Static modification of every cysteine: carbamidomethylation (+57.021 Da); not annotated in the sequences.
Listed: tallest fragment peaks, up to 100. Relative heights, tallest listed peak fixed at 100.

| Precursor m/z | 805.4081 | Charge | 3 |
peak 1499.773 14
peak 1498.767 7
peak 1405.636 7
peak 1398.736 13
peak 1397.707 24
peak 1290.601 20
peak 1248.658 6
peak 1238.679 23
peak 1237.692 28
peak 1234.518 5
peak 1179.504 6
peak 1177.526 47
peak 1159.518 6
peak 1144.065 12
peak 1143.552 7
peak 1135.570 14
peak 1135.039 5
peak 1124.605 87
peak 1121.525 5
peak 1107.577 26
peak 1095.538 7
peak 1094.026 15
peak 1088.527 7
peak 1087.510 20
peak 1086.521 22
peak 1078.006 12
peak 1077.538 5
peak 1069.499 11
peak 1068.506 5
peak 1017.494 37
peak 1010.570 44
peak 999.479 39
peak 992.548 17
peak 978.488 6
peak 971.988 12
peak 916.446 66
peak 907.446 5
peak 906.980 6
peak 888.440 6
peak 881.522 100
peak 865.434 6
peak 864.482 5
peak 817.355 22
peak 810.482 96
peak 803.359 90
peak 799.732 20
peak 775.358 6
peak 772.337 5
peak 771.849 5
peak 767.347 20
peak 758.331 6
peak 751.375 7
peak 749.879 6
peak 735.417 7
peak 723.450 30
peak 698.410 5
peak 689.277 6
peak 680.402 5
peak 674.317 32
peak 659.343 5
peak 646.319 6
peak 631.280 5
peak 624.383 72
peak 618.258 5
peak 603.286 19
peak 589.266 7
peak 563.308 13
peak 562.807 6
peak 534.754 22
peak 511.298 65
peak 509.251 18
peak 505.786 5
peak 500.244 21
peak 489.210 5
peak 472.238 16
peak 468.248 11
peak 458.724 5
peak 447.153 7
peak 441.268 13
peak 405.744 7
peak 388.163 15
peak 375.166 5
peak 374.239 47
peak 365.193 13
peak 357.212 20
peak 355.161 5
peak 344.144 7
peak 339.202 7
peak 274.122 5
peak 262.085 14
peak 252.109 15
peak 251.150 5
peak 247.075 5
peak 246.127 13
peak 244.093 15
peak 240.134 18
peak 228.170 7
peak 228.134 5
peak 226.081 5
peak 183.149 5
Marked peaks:
  374.239 y3 +NLK
  511.298 y4 +H
  624.383 y5 +L
  723.450 y6 +V
  810.482 y7 +S
  405.744 y7 2+
  881.522 y8 +A
  441.268 y8 2+
  1010.570 y9 +E
  505.786 y9 2+
  1124.605 y10 +N
  562.807 y10 2+
  1237.692 y11 +L
  1397.707 y12 +C
  1498.767 y13 +T
  749.879 y13 2+
  971.988 y17 2+
  1094.026 y19 2+ +ED
  1143.552 y20 2+ +V
  228.170 b2 +KV
  357.212 b3 +E
  472.238 b4 +D
  603.286 b5 +M
  674.317 b6 +A
  803.359 b7 +E
  916.446 b8 +L
  458.724 b8 2+
  1017.494 b9 +T
  509.251 b9 2+
  1177.526 b10 +C
  589.266 b10 2+
  1290.601 b11 +L
  767.347 b13 2+ +NE
  1078.006 b19 2+
  864.482 y8-NH3
  992.548 y9-H2O
  1107.577 y10-NH3
  1135.039 y20-NH3 2+
  339.202 b3-H2O
  999.479 b9-H2O
  500.244 b9-H2O 2+
  1159.518 b10-H2O
  1069.499 b19-NH3 2+
  646.319 a6
  799.732 parent-NH3 3+
  226.081 internal-NE-H2O
  228.134 internal-LN
  244.093 internal-NE
  246.127 internal-CL-CO
  247.075 internal-DM
  251.150 internal-LH
  252.109 internal-HN
  262.085 internal-TC
  274.122 internal-CL
  344.144 internal-VED
  365.193 internal-LHN
  375.166 internal-LTC
  388.163 internal-CLN
  447.153 internal-EDMA
  489.210 internal-TCLN
Candidates:
1. KVEDMAELTCLNEASVLHNLK: 99%
Mods: only the fixed ones | Precursor error: +1.8 ppm | Measured neutral mass: 2413.202 Da | Order taken from the database: L20-K21

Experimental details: This one is from Homo sapiens. Sample conditions: material: peripheral blood mononuclear cell nuclear extract; treatment: none (nuclear proteome); extract: nuclear extract, FASP digest; method: label-free, SAX fractionation; fraction: SAX pH 4. Fragmentation | HCD.